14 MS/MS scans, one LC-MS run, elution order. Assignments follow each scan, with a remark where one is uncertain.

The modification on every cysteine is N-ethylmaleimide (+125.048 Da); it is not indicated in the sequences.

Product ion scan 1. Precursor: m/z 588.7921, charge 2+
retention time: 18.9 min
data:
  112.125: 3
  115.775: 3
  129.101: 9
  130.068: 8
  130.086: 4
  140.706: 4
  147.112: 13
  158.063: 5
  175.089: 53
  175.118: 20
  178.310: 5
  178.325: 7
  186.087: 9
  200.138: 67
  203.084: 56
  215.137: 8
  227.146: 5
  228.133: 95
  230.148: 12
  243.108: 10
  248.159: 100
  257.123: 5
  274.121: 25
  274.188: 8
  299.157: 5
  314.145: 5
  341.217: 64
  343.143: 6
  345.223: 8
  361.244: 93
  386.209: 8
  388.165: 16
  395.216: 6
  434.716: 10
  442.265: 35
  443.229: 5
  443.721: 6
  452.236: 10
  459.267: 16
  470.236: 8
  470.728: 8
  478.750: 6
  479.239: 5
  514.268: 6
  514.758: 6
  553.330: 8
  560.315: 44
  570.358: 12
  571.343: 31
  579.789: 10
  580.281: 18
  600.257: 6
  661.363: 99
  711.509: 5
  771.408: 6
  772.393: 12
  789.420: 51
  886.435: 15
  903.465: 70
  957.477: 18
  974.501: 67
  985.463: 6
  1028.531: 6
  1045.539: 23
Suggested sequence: MAANQTTNAVR
Estimated probability: 99%
Labelled peaks: 175.089 = a2, 175.118 = y1, 186.087 = internal AN, 203.084 = b2, 243.108 = internal NQ, 257.123 = internal AAN, 274.121 = b3, 274.188 = y2, 314.145 = internal ANQ, 345.223 = y3, 386.209 = y7-18^2, 388.165 = b4, 395.216 = y7^2, 443.229 = y8-18^2, 443.721 = y8-17^2, 452.236 = y8^2, 459.267 = y4, 478.750 = y9-18^2, 479.239 = y9-17^2, 514.268 = y10-18^2, 514.758 = y10-17^2, 560.315 = y5, 579.789 = parent-18^2, 580.281 = parent-17^2, 661.363 = y6, 771.408 = y7-18, 772.393 = y7-17, 789.420 = y7, 886.435 = y8-17, 903.465 = y8, 957.477 = y9-17, 974.501 = y9, 1045.539 = y10

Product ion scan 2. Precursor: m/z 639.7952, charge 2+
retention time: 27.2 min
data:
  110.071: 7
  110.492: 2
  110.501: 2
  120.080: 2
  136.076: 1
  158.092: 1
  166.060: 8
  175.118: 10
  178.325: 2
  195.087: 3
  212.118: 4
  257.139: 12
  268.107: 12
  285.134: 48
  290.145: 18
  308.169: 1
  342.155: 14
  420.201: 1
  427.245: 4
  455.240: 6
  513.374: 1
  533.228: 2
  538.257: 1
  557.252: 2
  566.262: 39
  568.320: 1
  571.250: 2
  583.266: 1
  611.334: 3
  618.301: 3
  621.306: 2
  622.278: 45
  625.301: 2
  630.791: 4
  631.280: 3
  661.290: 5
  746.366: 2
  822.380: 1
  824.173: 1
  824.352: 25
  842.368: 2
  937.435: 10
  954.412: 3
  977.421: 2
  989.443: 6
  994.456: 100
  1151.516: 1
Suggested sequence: FHGIYQQDDR
Estimated probability: 99%
Labelled peaks: 110.071 = imm. H, 120.080 = imm. F, 136.076 = imm. Y, 158.092 = y1-17, 175.118 = y1, 195.087 = internal HG, 257.139 = a2, 285.134 = b2, 290.145 = y2, 308.169 = internal HGI, 342.155 = b3, 427.245 = a4, 455.240 = b4, 533.228 = y4, 557.252 = y9-18^2, 566.262 = y9^2, 618.301 = b5, 630.791 = parent-18^2, 631.280 = parent-17^2, 661.290 = y5, 746.366 = b6, 824.352 = y6, 937.435 = y7, 977.421 = y8-17, 989.443 = b8, 994.456 = y8

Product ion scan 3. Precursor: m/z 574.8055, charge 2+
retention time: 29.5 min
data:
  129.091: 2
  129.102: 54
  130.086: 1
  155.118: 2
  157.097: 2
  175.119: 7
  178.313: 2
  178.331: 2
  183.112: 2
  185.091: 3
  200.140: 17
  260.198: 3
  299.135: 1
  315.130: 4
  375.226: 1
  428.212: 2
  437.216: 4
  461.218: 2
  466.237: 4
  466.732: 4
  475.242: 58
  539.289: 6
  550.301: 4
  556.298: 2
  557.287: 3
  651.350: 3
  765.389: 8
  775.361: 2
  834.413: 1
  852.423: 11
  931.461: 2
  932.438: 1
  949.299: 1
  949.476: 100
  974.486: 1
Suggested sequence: AKPSNTIFDR
Estimated probability: 99%
Labelled peaks: 157.097 = internal PS-28, 175.119 = y1, 183.112 = b2-17, 185.091 = internal PS, 200.140 = b2, 299.135 = internal PSN, 437.216 = y3, 466.237 = y8-18^2, 466.732 = y8-17^2, 475.242 = y8^2, 539.289 = y9^2, 550.301 = y4, 651.350 = y5, 765.389 = y6, 834.413 = y7-18, 852.423 = y7, 931.461 = y8-18, 932.438 = y8-17, 949.476 = y8, 974.486 = b9

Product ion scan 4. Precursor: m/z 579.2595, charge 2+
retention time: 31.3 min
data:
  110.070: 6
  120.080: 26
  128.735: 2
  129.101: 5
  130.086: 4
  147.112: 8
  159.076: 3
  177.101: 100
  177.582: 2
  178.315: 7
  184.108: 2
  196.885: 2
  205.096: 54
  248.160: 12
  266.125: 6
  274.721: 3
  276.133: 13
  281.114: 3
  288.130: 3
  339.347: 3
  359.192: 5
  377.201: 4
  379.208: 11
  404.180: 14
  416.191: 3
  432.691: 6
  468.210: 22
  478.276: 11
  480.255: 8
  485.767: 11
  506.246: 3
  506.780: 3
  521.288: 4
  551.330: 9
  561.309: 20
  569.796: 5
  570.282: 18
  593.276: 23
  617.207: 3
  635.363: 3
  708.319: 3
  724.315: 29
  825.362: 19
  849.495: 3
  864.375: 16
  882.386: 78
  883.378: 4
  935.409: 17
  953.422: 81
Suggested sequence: GFAGTMSEETK
Estimated probability: 99%
Labelled peaks: 120.080 = imm. F, 129.101 = y1-18, 130.086 = y1-17, 147.112 = y1, 159.076 = internal GT, 177.101 = a2, 205.096 = b2, 248.160 = y2, 276.133 = b3, 359.192 = y3-18, 377.201 = y3, 404.180 = y7-18^2, 416.191 = b5-18, 432.691 = y8-18^2, 468.210 = y9-18^2, 506.246 = y4, 593.276 = y5, 724.315 = y6, 825.362 = y7, 864.375 = y8-18, 882.386 = y8, 935.409 = y9-18, 953.422 = y9

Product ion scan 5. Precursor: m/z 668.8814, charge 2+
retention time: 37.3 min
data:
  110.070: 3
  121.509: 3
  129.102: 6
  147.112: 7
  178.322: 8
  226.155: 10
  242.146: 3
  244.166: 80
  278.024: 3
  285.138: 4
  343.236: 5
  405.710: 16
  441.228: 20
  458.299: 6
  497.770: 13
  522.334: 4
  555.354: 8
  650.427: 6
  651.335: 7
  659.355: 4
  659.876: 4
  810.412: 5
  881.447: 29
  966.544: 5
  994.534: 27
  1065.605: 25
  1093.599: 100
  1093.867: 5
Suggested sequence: RPSTPAEAALVPK
Estimated probability: 90%
Labelled peaks: 129.102 = y1-18, 147.112 = y1, 226.155 = y2-18, 244.166 = y2, 343.236 = y3, 405.710 = b8^2, 441.228 = b9^2, 497.770 = b10^2, 659.876 = parent-18^2, 810.412 = b8, 881.447 = b9, 994.534 = b10, 1065.605 = a11, 1093.599 = b11

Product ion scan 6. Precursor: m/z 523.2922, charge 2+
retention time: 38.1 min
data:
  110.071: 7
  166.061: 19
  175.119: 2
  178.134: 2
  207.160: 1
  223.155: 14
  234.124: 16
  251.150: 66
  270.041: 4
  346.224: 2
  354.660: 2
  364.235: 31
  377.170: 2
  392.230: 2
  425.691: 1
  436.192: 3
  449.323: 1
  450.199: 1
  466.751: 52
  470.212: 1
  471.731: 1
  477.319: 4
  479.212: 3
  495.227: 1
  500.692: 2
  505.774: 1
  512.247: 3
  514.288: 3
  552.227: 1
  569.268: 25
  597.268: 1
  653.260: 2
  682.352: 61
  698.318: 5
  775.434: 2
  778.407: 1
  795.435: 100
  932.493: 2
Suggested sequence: IHILGSSYR
Estimated probability: 99%
Labelled peaks: 110.071 = imm. H, 175.119 = y1, 223.155 = a2, 251.150 = b2, 346.224 = b3-18, 364.235 = b3, 449.323 = a4, 466.751 = y8^2, 477.319 = b4, 512.247 = y4, 514.288 = parent-18^2, 569.268 = y5, 682.352 = y6, 778.407 = y7-17, 795.435 = y7, 932.493 = y8

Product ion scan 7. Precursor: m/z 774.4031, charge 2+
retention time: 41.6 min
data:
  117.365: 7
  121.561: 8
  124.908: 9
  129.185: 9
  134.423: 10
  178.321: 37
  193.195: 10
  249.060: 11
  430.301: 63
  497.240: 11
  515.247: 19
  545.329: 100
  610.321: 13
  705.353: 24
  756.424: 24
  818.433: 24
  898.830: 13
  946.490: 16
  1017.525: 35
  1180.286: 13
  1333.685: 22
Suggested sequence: ITTSQAQLSSLQDR
Estimated probability: 90%
Labelled peaks: 705.353 = y6, 818.433 = y7, 946.490 = y8, 1017.525 = b10, 1333.685 = y12

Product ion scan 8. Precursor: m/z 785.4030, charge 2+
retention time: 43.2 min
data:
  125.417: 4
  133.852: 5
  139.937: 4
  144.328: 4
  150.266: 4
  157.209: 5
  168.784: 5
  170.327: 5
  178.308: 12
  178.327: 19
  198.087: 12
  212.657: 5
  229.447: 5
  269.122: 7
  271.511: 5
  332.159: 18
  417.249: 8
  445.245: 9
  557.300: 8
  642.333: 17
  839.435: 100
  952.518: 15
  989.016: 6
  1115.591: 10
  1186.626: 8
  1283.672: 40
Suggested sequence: GASAPAYIPGQPTSPR
Estimated probability: 90%
Labelled peaks: 198.087 = b3-18, 269.122 = b4-18, 332.159 = internal PAY, 445.245 = internal PAYI, 557.300 = y5, 642.333 = y12^2, 839.435 = y8, 952.518 = y9, 1115.591 = y10, 1186.626 = y11, 1283.672 = y12

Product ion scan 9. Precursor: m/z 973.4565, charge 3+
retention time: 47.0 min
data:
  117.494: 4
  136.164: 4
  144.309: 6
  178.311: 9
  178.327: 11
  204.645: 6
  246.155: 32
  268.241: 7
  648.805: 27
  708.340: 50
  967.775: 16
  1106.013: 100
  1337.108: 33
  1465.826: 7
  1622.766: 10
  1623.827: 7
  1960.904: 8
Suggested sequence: RNGAPPDPYGRDPYAAGPPGGYAPYDAR
Estimated probability: 60%
Labelled peaks: 246.155 = y2, 648.805 = b12^2, 708.340 = b7, 967.775 = parent-17^3, 1106.013 = y21^2, 1337.108 = b26^2, 1622.766 = y16

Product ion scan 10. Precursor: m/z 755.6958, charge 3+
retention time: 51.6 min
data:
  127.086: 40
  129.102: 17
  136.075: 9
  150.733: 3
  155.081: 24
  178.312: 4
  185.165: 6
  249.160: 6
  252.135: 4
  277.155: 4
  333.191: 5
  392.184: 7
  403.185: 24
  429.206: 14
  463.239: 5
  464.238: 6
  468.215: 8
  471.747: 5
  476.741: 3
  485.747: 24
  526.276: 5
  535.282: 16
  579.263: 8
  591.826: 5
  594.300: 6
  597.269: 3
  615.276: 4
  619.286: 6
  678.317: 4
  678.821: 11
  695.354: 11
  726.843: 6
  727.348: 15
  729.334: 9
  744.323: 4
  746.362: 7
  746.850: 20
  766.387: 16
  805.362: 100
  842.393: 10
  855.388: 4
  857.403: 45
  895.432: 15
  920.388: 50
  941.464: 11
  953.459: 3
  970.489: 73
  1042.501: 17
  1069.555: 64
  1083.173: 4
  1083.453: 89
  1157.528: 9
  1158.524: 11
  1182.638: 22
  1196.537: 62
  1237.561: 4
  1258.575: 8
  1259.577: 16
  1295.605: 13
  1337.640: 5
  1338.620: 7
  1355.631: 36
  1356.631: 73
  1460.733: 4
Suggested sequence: KPTESGEQLVIYDPEDESTK
Estimated probability: 90%
Labelled peaks: 129.102 = y1-18, 136.075 = imm. Y, 249.160 = internal IY-28, 277.155 = internal IY, 392.184 = internal IYD, 403.185 = y7^2, 429.206 = b8^2, 464.238 = y4, 476.741 = b9-18^2, 485.747 = b9^2, 526.276 = b10-18^2, 535.282 = b10^2, 579.263 = y5, 591.826 = b11^2, 805.362 = y7, 857.403 = b8, 920.388 = y8, 953.459 = b9-17, 970.489 = b9, 1069.555 = b10, 1083.453 = y9, 1182.638 = b11, 1196.537 = y10, 1295.605 = y11, 1460.733 = b13

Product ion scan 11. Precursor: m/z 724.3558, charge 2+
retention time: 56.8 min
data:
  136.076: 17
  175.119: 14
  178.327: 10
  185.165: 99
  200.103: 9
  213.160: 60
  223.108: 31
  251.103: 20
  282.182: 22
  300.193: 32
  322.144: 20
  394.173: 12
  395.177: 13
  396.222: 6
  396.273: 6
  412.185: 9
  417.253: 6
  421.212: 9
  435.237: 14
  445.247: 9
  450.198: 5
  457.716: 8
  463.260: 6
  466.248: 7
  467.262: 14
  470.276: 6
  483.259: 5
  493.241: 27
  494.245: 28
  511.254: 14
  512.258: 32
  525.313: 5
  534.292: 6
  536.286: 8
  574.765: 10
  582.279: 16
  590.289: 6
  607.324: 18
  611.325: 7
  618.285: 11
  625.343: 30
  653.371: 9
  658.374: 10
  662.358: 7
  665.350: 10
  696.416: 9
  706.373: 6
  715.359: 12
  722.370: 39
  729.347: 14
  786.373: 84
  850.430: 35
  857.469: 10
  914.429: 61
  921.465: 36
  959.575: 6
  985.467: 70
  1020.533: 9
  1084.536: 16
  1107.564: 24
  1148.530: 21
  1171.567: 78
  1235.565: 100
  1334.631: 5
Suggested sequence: IVSYAQGFM(+15.99)LM(+15.99)R
Estimated probability: 99%
Labelled peaks: 136.076 = imm. Y, 175.119 = y1, 185.165 = a2, 200.103 = internal AQ, 213.160 = b2, 223.108 = internal SY-28, 251.103 = internal SY, 282.182 = b3-18, 300.193 = b3, 322.144 = internal SYA, 421.212 = internal VSYA, 435.237 = y3, 445.247 = b4-18, 450.198 = internal SYAQ, 457.716 = y7^2, 463.260 = b4, 493.241 = y8^2, 534.292 = b5, 574.765 = y9^2, 582.279 = y4, 618.285 = y10^2, 662.358 = b6, 665.350 = y5-64, 715.359 = parent-18^2, 722.370 = y6-64, 729.347 = y5, 786.373 = y6, 850.430 = y7-64, 914.429 = y7, 921.465 = y8-64, 985.467 = y8, 1084.536 = y9-64, 1148.530 = y9, 1171.567 = y10-64, 1235.565 = y10, 1334.631 = y11

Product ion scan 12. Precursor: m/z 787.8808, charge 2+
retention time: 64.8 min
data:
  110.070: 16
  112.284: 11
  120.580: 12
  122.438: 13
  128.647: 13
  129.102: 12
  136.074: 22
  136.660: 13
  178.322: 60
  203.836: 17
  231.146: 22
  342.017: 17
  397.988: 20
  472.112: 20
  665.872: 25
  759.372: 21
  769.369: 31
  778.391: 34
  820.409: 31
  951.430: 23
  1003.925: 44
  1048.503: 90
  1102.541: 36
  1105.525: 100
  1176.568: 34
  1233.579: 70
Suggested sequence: VGGQGAGPMGMNPFVR
Estimated probability: 90%
Labelled peaks: 129.102 = a2, 820.409 = y7, 1048.503 = y9, 1105.525 = y10, 1176.568 = y11, 1233.579 = y12

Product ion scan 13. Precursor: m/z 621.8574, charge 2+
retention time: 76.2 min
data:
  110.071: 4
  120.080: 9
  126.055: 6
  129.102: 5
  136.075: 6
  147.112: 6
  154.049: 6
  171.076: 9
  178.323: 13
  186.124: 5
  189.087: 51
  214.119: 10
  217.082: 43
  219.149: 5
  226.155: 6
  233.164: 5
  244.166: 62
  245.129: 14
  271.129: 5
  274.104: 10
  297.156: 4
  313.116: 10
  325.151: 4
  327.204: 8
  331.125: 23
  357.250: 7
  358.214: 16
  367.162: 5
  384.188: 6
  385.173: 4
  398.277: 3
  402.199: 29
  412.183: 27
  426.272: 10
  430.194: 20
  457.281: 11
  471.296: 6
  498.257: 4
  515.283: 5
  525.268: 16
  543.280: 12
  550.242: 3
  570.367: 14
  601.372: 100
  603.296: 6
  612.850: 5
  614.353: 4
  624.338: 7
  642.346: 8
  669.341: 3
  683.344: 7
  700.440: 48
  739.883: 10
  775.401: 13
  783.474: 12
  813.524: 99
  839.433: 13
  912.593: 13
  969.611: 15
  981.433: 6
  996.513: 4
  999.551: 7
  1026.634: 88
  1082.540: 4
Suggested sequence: SEGGVLVPFIPK
Estimated probability: 99%
Labelled peaks: 120.080 = imm. F, 129.102 = y1-18, 147.112 = y1, 189.087 = a2, 214.119 = internal GGV, 217.082 = b2, 226.155 = y2-18, 244.166 = y2, 245.129 = internal PF, 274.104 = b3, 313.116 = b4-18, 327.204 = internal GGVL, 331.125 = b4, 357.250 = y3, 358.214 = internal PFI, 402.199 = a5, 412.183 = b5-18, 430.194 = b5, 457.281 = internal LVPF, 515.283 = a6, 525.268 = b6-18, 543.280 = b6, 601.372 = y5, 612.850 = parent-18^2, 614.353 = a7, 624.338 = b7-18, 642.346 = b7, 700.440 = y6, 813.524 = y7, 912.593 = y8, 969.611 = y9, 999.551 = b10, 1026.634 = y10

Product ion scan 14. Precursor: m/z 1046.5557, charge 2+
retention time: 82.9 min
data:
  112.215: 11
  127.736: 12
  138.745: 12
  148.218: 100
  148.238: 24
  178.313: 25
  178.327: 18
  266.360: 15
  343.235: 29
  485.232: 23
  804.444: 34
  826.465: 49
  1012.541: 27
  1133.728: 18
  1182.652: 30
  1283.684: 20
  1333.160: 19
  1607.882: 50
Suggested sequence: AGLDQPLNTGLWPDVATPVK
Estimated probability: 90%
Labelled peaks: 343.235 = y3, 485.232 = b5, 804.444 = y15^2, 826.465 = y8, 1012.541 = y9, 1182.652 = y11, 1283.684 = y12, 1607.882 = y15

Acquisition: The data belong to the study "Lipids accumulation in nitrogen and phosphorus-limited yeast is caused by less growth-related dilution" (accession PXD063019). The study covers Yarrowia lipolytica and Rhodotorula toruloides. The sample: strain: IFO0880; material: cells; method: label-free data-dependent acquisition, Orbitrap Fusion Lumos. The digestion used trypsin. Fragmentation technique: HCD.